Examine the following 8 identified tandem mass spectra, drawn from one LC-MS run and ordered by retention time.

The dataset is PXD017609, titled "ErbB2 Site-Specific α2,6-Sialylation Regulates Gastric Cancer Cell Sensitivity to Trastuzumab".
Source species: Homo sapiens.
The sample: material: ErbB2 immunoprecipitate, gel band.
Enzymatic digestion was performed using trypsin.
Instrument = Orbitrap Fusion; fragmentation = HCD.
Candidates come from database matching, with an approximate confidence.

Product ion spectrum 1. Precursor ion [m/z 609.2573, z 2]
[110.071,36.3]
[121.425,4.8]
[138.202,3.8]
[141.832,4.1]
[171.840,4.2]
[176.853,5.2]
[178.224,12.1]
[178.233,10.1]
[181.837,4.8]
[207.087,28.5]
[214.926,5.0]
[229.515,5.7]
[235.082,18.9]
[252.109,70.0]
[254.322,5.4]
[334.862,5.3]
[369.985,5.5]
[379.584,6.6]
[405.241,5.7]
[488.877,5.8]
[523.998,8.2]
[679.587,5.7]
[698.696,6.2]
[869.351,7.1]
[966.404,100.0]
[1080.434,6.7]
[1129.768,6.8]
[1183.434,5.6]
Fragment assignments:
869.351,y7+
966.404,y8+
1080.434,y9+
252.109,b2+
235.082,b2-NH3+
110.071,Imm-H
Suggested sequence: HNPGEDEYEK
Estimated probability: 0.90

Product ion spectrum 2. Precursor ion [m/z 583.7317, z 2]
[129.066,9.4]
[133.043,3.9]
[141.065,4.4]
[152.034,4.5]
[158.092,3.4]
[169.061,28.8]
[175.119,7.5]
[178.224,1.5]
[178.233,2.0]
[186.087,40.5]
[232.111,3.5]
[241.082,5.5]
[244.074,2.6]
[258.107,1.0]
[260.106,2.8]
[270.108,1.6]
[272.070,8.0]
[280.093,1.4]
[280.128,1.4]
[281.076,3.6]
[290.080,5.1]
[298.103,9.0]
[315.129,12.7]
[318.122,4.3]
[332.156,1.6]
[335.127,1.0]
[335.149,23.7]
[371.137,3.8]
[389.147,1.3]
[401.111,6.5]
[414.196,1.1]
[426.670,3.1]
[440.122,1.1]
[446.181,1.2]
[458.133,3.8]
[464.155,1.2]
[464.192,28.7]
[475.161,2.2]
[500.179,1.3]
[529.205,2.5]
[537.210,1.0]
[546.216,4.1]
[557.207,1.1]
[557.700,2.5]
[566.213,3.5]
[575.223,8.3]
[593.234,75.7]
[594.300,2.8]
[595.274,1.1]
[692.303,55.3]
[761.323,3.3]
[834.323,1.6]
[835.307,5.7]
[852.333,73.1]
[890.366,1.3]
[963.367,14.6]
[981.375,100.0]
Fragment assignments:
175.119,y1+
335.149,y2+
464.192,y3+
593.234,y4+
692.303,y5+
852.333,y6+
426.670,y6++
981.375,y7+
186.087,b2+
315.129,b3+
475.161,b4+
318.122,y2-NH3+
446.181,y3-H2O+
834.323,y6-H2O+
835.307,y6-NH3+
963.367,y7-H2O+
546.216,y8-H2O++
169.061,b2-NH3+
298.103,b3-NH3+
458.133,b4-NH3+
557.207,b5-NH3+
158.092,a2+
575.223,precursor-NH3++
232.111,int. C[Carbamidomethyl]V-CO
258.107,int. QE
260.106,int. C[Carbamidomethyl]V
272.070,int. EC[Carbamidomethyl]-H2O
290.080,int. EC[Carbamidomethyl]
371.137,int. EC[Carbamidomethyl]V-H2O
389.147,int. EC[Carbamidomethyl]V
133.043,Imm-C(cam)
Suggested sequence: GQEC[Carbamidomethyl]VEEC[Carbamidomethyl]R
Estimated probability: 0.99

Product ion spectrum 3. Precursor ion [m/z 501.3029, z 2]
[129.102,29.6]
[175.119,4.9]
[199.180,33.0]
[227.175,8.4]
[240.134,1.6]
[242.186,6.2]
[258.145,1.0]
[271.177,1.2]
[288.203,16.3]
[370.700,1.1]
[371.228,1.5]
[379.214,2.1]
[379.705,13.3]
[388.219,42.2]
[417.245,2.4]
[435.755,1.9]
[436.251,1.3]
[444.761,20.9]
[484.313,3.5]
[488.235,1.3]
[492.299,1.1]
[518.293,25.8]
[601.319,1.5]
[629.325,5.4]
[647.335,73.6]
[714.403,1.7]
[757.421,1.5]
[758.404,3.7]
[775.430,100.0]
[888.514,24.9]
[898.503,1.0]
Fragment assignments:
175.119,y1+
288.203,y2+
417.245,y3+
518.293,y4+
647.335,y5+
775.430,y6+
388.219,y6++
888.514,y7+
444.761,y7++
227.175,b2+
484.313,b4+
714.403,b6+
271.177,y2-NH3+
629.325,y5-H2O+
757.421,y6-H2O+
758.404,y6-NH3+
379.214,y6-H2O++
379.705,y6-NH3++
435.755,y7-H2O++
436.251,y7-NH3++
199.180,a2+
492.299,precursor-H2O++
240.134,int. KE-H2O
242.186,int. LK
258.145,int. KE
371.228,int. LKE
488.235,int. KETE
Suggested sequence: ILKETELR
Estimated probability: 0.99

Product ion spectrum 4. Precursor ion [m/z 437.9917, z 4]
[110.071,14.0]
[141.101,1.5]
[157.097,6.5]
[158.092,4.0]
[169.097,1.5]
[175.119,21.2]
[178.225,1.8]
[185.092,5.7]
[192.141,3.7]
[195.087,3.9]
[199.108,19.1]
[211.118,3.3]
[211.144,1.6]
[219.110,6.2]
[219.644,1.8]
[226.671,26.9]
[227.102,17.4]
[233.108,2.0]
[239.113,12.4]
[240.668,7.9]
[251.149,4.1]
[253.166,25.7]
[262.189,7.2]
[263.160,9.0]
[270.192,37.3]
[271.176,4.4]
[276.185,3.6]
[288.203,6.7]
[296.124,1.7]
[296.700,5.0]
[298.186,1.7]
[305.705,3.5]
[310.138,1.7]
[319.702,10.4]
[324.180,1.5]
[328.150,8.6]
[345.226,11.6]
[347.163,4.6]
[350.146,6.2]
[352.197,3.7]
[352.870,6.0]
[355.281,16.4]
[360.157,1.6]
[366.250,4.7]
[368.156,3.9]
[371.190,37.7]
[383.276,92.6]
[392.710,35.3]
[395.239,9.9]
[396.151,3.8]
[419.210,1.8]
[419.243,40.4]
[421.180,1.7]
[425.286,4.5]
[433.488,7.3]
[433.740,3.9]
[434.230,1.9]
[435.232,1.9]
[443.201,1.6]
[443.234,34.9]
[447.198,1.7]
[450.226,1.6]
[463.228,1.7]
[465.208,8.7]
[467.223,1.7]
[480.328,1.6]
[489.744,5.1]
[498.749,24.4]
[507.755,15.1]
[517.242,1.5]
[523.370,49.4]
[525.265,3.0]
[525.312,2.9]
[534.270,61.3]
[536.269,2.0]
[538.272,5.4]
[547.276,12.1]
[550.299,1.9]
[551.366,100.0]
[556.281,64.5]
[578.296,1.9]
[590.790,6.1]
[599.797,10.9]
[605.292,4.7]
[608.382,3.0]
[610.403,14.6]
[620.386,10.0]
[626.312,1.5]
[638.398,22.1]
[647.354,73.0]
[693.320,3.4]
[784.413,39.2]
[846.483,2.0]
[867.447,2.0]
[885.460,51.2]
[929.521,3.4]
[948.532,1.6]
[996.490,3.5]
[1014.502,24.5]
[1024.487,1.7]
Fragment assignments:
175.119,y1+
288.203,y2+
419.243,y3+
534.270,y4+
647.354,y5+
324.180,y5++
784.413,y6+
392.710,y6++
885.460,y7+
443.234,y7++
1014.502,y8+
507.755,y8++
556.281,y9++
371.190,y9+++
599.797,y10++
270.192,b2+
383.276,b3+
192.141,b3++
480.328,b4+
240.668,b4++
551.366,b5+
276.185,b5++
638.398,b6+
319.702,b6++
158.092,y1-NH3+
271.176,y2-NH3+
517.242,y4-NH3+
867.447,y7-H2O+
434.230,y7-H2O++
996.490,y8-H2O+
498.749,y8-H2O++
547.276,y9-H2O++
590.790,y10-H2O++
626.312,y11-H2O++
253.166,b2-NH3+
366.250,b3-NH3+
620.386,b6-H2O+
846.483,b8-H2O+
355.281,a3+
523.370,a5+
610.403,a6+
433.488,precursor-H2O++++
141.101,int. PA-CO
157.097,int. SP-CO
169.097,int. PA
185.092,int. SP
199.108,int. PE-CO
211.118,int. TH-CO
211.144,int. LP
227.102,int. PE
239.113,int. TH
251.149,int. HL
310.138,int. PET-H2O
328.150,int. PET
350.146,int. ETH-H2O
352.197,int. THL
360.157,int. LDM
368.156,int. ETH
465.208,int. PETH
467.223,int. THLD
578.296,int. PETHL
693.320,int. PETHLD
110.071,Imm-H
433.740,precursor-H2O++++ 13C
Suggested sequence: LRLPASPETHLDMLR
Estimated probability: 0.99

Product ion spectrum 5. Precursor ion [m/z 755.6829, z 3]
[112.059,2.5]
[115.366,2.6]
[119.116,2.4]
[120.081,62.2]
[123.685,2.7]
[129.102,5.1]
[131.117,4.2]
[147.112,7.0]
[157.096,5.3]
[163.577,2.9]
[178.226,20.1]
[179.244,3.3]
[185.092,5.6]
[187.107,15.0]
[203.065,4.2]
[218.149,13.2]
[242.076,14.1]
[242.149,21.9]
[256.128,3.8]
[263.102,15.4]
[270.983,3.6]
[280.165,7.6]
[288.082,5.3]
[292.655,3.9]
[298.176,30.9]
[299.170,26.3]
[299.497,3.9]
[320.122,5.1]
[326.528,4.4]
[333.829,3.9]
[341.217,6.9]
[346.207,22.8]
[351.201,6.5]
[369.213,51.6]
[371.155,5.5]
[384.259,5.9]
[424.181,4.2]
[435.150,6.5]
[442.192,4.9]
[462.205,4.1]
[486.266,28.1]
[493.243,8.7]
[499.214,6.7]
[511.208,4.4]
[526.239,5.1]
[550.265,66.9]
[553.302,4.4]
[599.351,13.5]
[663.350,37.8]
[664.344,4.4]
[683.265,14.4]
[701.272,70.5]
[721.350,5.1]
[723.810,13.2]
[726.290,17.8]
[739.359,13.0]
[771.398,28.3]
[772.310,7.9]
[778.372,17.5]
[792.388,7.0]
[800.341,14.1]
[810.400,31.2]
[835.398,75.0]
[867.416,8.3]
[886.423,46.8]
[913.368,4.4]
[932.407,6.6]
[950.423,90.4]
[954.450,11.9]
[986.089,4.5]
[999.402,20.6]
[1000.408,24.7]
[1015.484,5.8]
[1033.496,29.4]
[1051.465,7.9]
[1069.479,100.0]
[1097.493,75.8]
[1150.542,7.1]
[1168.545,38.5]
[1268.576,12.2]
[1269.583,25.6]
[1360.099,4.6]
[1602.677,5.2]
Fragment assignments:
147.112,y1+
218.149,y2+
346.207,y4+
493.243,y5+
550.265,y6+
663.350,y7+
778.372,y8+
835.398,y9+
950.423,y10+
1097.493,y11+
185.092,b2+
298.176,b3+
369.213,b4+
553.302,b6+
739.359,b8+
810.400,b9+
867.416,b10+
954.450,b11+
1069.479,b12+
1168.545,b13+
1602.677,b17+
129.102,y1-H2O+
486.266,y6-CH4SO+
599.351,y7-CH4SO+
771.398,y9-CH4SO+
886.423,y10-CH4SO+
932.407,y10-H2O+
1033.496,y11-CH4SO+
280.165,b3-H2O+
351.201,b4-H2O+
721.350,b8-H2O+
792.388,b9-H2O+
1051.465,b12-H2O+
1150.542,b13-H2O+
157.096,a2+
341.217,a4+
203.065,int. SD
256.128,int. APS
263.102,int. FD
288.082,int. DGD
320.122,int. FDG
371.155,int. PSEG
435.150,int. FDGD
442.192,int. PSEGA
499.214,int. PSEGAG
120.081,Imm-F
Suggested sequence: SPLAPSEGAGSDVFDGDLGM[Oxidation]GAAK
Estimated probability: 0.99

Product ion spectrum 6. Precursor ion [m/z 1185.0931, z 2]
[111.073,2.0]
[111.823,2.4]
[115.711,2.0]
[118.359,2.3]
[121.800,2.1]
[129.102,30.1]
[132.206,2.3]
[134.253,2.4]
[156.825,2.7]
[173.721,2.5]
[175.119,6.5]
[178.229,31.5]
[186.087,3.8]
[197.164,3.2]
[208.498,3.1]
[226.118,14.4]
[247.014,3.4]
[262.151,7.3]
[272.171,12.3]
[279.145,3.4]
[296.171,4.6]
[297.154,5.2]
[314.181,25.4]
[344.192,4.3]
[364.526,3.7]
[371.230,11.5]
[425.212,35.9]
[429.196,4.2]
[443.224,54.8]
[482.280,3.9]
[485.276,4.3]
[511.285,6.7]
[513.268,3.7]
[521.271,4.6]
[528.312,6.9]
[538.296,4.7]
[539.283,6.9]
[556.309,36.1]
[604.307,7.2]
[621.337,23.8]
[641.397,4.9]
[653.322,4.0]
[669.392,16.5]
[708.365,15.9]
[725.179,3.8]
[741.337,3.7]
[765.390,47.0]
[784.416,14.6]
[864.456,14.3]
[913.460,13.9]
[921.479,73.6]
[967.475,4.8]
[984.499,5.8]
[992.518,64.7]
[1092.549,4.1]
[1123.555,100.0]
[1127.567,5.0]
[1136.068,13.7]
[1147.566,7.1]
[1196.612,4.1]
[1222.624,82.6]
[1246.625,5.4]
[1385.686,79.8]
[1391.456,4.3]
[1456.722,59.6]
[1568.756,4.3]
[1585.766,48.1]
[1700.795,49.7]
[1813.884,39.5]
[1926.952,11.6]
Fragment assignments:
175.119,y1+
262.151,y2+
621.337,y5+
708.365,y6+
765.390,y7+
864.456,y8+
921.479,y9+
992.518,y10+
1123.555,y11+
1222.624,y12+
1385.686,y13+
1456.722,y14+
1585.766,y15+
1700.795,y16+
1813.884,y17+
1926.952,y18+
1092.549,y20++
186.087,b2+
314.181,b3+
443.224,b4+
556.309,b5+
669.392,b6+
784.416,b7+
913.460,b8+
984.499,b9+
1147.566,b10+
1246.625,b11+
344.192,y3-NH3+
604.307,y5-NH3+
296.171,b3-H2O+
297.154,b3-NH3+
425.212,b4-H2O+
538.296,b5-H2O+
539.283,b5-NH3+
967.475,b9-NH3+
528.312,a5+
641.397,a6+
371.230,int. KEI
429.196,int. LDEA
Suggested sequence: ANKEILDEAYVMAGVGSPYVSR
Estimated probability: 0.99

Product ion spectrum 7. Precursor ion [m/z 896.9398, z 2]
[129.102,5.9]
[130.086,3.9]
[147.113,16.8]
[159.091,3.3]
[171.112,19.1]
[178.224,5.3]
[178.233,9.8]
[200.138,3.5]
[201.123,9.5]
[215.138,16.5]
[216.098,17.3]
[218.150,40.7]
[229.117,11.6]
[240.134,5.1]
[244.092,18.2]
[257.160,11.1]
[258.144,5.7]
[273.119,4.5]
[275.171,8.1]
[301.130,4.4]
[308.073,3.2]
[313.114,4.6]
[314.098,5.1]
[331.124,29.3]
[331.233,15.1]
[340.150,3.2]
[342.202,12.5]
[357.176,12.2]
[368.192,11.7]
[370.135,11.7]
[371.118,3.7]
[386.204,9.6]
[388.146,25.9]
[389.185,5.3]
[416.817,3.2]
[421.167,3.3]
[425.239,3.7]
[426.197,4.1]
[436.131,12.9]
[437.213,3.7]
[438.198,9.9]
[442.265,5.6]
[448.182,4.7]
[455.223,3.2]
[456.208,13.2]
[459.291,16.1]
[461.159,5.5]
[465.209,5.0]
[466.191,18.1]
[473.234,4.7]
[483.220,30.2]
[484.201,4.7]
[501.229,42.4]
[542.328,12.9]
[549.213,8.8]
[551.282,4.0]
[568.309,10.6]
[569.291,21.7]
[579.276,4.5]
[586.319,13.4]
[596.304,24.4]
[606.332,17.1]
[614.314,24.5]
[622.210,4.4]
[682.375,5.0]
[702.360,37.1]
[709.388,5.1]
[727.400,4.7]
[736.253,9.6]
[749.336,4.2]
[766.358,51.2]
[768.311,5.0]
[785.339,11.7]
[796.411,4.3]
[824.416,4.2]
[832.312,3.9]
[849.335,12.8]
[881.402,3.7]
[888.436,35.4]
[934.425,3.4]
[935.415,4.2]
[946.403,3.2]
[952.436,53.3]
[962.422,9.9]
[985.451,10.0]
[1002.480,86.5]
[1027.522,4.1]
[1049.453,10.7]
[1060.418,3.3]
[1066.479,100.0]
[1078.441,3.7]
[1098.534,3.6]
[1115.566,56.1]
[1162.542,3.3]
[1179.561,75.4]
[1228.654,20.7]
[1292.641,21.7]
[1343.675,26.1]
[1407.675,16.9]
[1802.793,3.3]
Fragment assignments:
147.113,y1+
218.150,y2+
331.233,y3+
459.291,y4+
606.332,y5+
766.358,y6+
952.436,y7+
1066.479,y8+
1179.561,y9+
1292.641,y10+
1407.675,y11+
171.112,b2+
258.144,b3+
386.204,b4+
501.229,b5+
614.314,b6+
727.400,b7+
1027.522,b9+
129.102,y1-H2O+
130.086,y1-NH3+
200.138,y2-H2O+
201.123,y2-NH3+
442.265,y4-NH3+
542.328,y5-CH4SO+
702.360,y6-CH4SO+
749.336,y6-NH3+
888.436,y7-CH4SO+
935.415,y7-NH3+
1002.480,y8-CH4SO+
1049.453,y8-NH3+
1115.566,y9-CH4SO+
1162.542,y9-NH3+
1228.654,y10-CH4SO+
1343.675,y11-CH4SO+
240.134,b3-H2O+
368.192,b4-H2O+
483.220,b5-H2O+
484.201,b5-NH3+
596.304,b6-H2O+
709.388,b7-H2O+
824.416,b8-NH3+
473.234,a5+
586.319,a6+
216.098,int. SQ
229.117,int. DL
244.092,int. QD
273.119,int. GSQ
301.130,int. NW
308.073,int. C[Carbamidomethyl]M[Oxidation]
313.114,int. SQD-H2O
331.124,int. SQD
342.202,int. DLL
357.176,int. QDL
388.146,int. GSQD
389.185,int. M[Oxidation]QI
436.131,int. C[Carbamidomethyl]M[Oxidation]Q
461.159,int. NWC[Carbamidomethyl]
549.213,int. C[Carbamidomethyl]M[Oxidation]QI
622.210,int. WC[Carbamidomethyl]M[Oxidation]Q
159.091,Imm-W
Suggested sequence: LGSQDLLNWC[Carbamidomethyl]M[Oxidation]QIAK
Estimated probability: 0.99

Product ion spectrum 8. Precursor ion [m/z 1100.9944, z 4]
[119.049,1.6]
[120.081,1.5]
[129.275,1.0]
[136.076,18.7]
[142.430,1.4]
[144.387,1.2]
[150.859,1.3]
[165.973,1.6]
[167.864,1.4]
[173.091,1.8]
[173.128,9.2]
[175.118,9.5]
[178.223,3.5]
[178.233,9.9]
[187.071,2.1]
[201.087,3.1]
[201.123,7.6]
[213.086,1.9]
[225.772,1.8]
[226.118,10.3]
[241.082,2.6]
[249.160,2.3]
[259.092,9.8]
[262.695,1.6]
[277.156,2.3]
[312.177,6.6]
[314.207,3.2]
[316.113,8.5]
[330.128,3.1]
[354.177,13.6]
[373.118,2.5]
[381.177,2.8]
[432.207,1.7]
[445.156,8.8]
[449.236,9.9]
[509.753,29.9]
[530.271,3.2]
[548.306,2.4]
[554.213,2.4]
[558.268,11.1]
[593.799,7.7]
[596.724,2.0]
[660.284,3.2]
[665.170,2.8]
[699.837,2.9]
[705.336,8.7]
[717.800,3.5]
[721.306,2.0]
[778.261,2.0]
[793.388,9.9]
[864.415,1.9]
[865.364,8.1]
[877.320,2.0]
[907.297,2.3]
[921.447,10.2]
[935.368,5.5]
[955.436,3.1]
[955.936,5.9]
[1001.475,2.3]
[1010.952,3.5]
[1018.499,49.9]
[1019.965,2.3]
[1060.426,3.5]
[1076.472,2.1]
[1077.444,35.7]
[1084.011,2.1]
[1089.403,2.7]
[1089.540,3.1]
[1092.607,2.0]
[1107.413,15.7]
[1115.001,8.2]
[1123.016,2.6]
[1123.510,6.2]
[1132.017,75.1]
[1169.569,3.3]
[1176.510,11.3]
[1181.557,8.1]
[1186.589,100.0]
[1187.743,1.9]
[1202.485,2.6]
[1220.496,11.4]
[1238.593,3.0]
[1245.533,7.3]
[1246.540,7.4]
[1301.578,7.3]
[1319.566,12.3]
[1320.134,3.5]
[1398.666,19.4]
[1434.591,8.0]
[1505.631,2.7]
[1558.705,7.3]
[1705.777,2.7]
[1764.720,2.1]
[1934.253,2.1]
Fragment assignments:
175.118,y1+
312.177,y2+
449.236,y3+
548.306,y4+
793.388,y7+
921.447,y9+
1018.499,y10+
509.753,y10++
1089.540,y11+
1186.589,y12+
593.799,y12++
1398.666,y14+
699.837,y14++
1558.705,y15+
1705.777,y16+
955.436,y18++
1132.017,y21++
1181.557,y22++
201.123,b2+
314.207,b3+
935.368,b8+
1107.413,b10+
1220.496,b11+
1319.566,b12+
1434.591,b13+
1505.631,b14+
432.207,y3-NH3+
1001.475,y10-NH3+
1169.569,y12-NH3+
1010.952,y19-NH3++
1123.016,y21-H2O++
1123.510,y21-NH3++
1089.403,b10-H2O+
1202.485,b11-H2O+
173.128,a2+
173.091,int. AE-CO
187.071,int. DA
201.087,int. AE
213.086,int. PD
226.118,int. PQ
241.082,int. EE-H2O
249.160,int. YL-CO
259.092,int. EE
277.156,int. YL
316.113,int. DAE
330.128,int. AEE
354.177,int. PQQ
373.118,int. C[Carbamidomethyl]PD
381.177,int. PDPA
445.156,int. DAEE
558.268,int. PQQGF
705.336,int. PQQGFF
120.081,Imm-F
136.076,Imm-Y
955.936,y18++ 13C
Suggested sequence: SLLEDDDM[Oxidation]GDLVDAEEYLVPQQGFFC[Carbamidomethyl]PDPAPGAGGMVHHR
Estimated probability: 0.99